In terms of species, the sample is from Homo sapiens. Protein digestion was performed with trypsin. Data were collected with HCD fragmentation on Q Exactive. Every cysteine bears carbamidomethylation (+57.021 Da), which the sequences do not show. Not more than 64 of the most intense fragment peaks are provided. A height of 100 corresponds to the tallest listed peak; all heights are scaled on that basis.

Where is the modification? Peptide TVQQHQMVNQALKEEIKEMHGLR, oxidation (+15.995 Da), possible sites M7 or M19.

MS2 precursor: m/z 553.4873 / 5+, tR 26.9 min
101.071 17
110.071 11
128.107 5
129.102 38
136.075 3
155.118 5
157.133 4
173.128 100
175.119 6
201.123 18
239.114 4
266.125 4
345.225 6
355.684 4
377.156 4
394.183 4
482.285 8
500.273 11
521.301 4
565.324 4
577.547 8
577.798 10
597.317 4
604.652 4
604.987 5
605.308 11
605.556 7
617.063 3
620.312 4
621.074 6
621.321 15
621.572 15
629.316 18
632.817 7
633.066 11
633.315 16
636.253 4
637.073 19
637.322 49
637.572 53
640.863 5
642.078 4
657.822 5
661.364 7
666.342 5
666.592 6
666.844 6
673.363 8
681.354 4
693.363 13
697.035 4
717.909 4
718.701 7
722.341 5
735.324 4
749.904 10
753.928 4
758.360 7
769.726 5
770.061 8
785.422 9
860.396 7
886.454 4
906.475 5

Fits M19, not M7: y8++ at 500.273, y5 at 629.316 and y11++ at 693.363. TVQQHQMVNQALKEEIKEM(ox)HGLR, with M19 as the site.

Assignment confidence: 99%
Interpreted peaks:
173.128 → a2
201.123 → b2
629.316 → y5
101.071 → immonium Q
693.363 → y11++
500.273 → y8++
110.071 → immonium H
749.904 → y12++
785.422 → y13++
770.061 → y19+++ isotope
482.285 → y4
661.364 → y11-CH4SO++
758.360 → y6
175.119 → y1
345.225 → y3
906.475 → y15++
604.987 → y15+++ isotope
769.726 → y19+++
620.312 → y10-H2O++
886.454 → y7
394.183 → internal QQH
717.909 → y12-CH4SO++
604.652 → y15+++
565.324 → y5-CH4SO
681.354 → y17+++